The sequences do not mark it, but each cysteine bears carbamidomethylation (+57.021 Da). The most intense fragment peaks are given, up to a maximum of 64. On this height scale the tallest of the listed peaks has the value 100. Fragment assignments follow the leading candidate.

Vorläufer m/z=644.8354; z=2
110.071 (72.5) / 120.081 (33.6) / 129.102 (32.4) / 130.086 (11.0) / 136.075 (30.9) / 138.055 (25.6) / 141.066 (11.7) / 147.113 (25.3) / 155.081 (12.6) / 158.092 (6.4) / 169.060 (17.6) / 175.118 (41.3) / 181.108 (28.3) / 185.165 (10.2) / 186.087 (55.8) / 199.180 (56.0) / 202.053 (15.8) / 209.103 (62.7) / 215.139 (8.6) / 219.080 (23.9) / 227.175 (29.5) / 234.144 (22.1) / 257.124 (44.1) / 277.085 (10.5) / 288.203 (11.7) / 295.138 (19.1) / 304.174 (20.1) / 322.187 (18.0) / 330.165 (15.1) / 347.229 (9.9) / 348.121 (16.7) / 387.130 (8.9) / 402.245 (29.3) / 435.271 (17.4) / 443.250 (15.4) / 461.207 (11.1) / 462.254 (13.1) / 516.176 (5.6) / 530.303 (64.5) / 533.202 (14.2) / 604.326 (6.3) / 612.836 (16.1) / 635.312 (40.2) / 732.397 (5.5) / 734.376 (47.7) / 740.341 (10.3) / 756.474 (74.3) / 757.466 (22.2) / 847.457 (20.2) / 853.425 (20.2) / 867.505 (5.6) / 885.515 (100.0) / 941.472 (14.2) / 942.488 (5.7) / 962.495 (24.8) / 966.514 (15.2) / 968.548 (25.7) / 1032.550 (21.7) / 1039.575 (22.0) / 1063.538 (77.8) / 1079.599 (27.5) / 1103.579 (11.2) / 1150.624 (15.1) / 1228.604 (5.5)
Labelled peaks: 175.12 [y1]; 288.20 [y2]; 402.25 [y3]; 530.30 [y4]; 756.47 [y6]; 885.52 [y7]; 1032.55 [y8]; 1103.58 [y9]; 186.09 [b2]; 257.12 [b3]; 533.20 [b5]; 867.51 [y7-H2O]; 968.55 [y8-CH4SO]; 169.06 [b2-NH3]; 387.13 [b4-NH3]; 516.18 [b5-NH3]; 158.09 [a2]; 612.84 [precursor-CH4SO++]; 348.12 [internal-AM[Oxidation]E]; 461.21 [internal-AM[Oxidation]EI]
Candidates: {"ANAM[Oxidation]EIIQNIR": "firm, 99%"}
Chemical formula: C53H93N17O18S | Precursor error: -3.3 ppm | Matched intensity: 36% | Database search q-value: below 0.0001 | Species: Nasonia vitripennis | Observed mass: 1287.656 Da
Probably co-isolated: ILTDIVNTSTGR, charge 2, m/z 645.36; its peaks: 227.18 [b2]; 443.25 [b4]; 635.31 [y6]; 734.38 [y7]; 847.46 [y8]; 962.50 [y9]; 1063.54 [y10]

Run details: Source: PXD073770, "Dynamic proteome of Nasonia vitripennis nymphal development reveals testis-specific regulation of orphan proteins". The analysed material came from Nasonia vitripennis. The protease here was trypsin. Measurements were performed with Q Exactive HF as the instrument.